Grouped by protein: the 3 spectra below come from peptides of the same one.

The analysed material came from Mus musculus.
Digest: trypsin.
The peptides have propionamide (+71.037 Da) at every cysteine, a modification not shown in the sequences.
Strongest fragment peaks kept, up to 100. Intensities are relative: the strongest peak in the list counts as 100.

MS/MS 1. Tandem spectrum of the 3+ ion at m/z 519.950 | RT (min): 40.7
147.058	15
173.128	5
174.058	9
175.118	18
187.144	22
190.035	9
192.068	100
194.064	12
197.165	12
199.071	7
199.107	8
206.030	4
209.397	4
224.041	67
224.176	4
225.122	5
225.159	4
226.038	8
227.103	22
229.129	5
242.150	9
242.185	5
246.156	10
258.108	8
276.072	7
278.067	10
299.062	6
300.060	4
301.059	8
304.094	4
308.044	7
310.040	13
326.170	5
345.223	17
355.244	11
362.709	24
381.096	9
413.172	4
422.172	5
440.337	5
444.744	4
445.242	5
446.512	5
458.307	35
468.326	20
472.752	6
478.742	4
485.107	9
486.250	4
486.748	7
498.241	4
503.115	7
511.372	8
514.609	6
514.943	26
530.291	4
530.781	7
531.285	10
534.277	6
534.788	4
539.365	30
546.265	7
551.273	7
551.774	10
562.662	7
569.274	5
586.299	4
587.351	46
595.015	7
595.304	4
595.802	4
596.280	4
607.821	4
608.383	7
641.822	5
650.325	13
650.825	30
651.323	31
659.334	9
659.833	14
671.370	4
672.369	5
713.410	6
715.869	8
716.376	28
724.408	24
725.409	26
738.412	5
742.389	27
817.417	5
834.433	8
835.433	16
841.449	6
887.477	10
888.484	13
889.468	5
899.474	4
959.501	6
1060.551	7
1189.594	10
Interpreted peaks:
mz,ion
175.118,y1
224.176,b2-H2O
225.159,b2-NH3
229.129,y2-NH3
242.185,b2
246.156,y2
345.223,y3
362.709,y6++
458.307,y4
486.250,b8++
587.351,y5
650.325,y11-NH3++
671.370,b6
724.408,y6
834.433,b7
887.477,y7
Candidate: KLQETAYHELVAR 0.99

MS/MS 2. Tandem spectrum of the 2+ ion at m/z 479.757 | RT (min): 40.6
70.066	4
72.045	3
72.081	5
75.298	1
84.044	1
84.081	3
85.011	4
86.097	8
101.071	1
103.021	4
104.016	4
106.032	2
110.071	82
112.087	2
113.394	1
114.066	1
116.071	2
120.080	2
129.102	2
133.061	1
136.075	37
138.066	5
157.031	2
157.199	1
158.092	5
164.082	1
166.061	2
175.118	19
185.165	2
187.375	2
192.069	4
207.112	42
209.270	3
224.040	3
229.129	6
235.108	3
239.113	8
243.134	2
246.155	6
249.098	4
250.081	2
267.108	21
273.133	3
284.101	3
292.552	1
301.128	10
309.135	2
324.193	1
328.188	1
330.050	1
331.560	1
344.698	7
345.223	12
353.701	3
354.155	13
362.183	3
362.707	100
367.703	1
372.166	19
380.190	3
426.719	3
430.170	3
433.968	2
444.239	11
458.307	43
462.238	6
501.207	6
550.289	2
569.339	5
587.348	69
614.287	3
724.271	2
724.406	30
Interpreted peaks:
mz,ion
72.081,imm(V)
84.044,imm(E-H2O)
86.097,imm(L/I)
110.071,imm(H)
112.087,imm(R-NH3)
136.075,imm(Y)
158.092,y1-NH3
175.118,y1
207.112,a2
229.129,y2-NH3
235.108,b2
239.113,int(HE-CO)
243.134,int(EL)
246.155,y2
249.098,int(HE-H2O)
267.108,int(HE)
273.133,int(YH-CO)
301.128,int(YH)
345.223,y3
353.701,y6-H2O++
354.155,b3-H2O
362.183,int(HEL-H2O)
362.707,y6++
372.166,b3
380.190,int(HEL)
430.170,int(YHE)
444.239,y7++
458.307,y4
501.207,b4
569.339,y5-H2O
587.348,y5
614.287,b5
724.406,y6
Candidate: AYHELVAR 0.99

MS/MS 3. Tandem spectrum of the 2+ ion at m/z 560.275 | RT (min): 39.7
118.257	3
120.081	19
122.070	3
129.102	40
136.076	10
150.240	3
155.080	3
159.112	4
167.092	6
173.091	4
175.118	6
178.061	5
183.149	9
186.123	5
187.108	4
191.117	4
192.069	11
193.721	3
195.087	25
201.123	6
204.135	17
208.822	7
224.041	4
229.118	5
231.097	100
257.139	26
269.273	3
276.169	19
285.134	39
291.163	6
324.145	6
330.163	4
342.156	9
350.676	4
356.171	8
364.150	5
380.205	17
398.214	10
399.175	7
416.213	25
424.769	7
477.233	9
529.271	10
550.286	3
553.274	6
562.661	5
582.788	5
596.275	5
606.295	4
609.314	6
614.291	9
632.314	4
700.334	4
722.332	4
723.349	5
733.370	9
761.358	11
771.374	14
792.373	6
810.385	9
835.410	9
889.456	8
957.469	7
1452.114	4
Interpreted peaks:
mz,ion
120.081,imm(F)
231.097,y2
257.139,a2
285.134,b2
330.163,int(LSE)
364.150,int(SEF)
380.205,b3-H2O
398.214,b3
477.233,int(FLSE)
596.275,b5-H2O
614.291,b5
722.332,y6
761.358,b6
835.410,y7
889.456,b7
Candidate: HFLSEFKPD 0.98

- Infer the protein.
  Rho GTPase-activating protein 36 (Arhgap36, B1AUC7).

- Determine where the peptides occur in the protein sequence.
  KLQETAYHELVAR (50-62), AYHELVAR (55-62), HFLSEFKPD (63-71).

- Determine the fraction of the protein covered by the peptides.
  They cover 22 of 590 residues (4%).